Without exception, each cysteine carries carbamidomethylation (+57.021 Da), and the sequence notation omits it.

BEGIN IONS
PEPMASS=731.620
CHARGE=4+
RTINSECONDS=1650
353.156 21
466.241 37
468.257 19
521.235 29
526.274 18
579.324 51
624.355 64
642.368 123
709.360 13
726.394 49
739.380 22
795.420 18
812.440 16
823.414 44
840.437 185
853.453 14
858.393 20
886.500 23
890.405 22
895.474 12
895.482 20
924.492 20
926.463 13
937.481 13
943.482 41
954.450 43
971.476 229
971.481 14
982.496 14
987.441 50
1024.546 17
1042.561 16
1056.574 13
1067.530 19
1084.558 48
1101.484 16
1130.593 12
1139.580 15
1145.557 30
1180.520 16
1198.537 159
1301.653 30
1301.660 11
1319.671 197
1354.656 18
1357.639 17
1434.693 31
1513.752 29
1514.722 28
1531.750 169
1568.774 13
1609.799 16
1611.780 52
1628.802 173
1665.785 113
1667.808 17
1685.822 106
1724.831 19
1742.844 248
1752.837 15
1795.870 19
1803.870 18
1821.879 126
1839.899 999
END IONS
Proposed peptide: TNHLLFNMLPGGPPDYNTALDVPRDR - almost certain
Modifications: none
Formula: C129H199N37O39S
Cleavages seen: 15 of 25
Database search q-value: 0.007
Observed mass: 2922.451 Da
Ion assignments:
642.368 → y5
1042.561 → y9
1319.671 → y11
1434.693 → y12
1531.750 → y13
1628.802 → y14
1685.822 → y15
1742.844 → y16
1839.899 → y17
353.156 → b3
466.241 → b4
579.324 → b5
726.394 → b6
840.437 → b7
971.476 → b8
1084.558 → b9
526.274 → y4-NH3
624.355 → y5-H2O
739.380 → y6-H2O
853.453 → y7-NH3
924.492 → y8-NH3
1024.546 → y9-H2O
1139.580 → y10-NH3
1301.660 → y11-H2O
1514.722 → y13-NH3
1611.780 → y14-NH3
1667.808 → y15-H2O
1724.831 → y16-H2O
1821.879 → y17-H2O
709.360 → b6-NH3
823.414 → b7-NH3
954.450 → b8-NH3
1067.530 → b9-NH3
812.440 → a7
943.482 → a8
468.257 → int DVPR
521.235 → int PGGPPD

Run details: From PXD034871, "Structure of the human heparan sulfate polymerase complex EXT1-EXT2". The sample comes from Homo sapiens. For digestion, trypsin was used. Instrument = Q Exactive.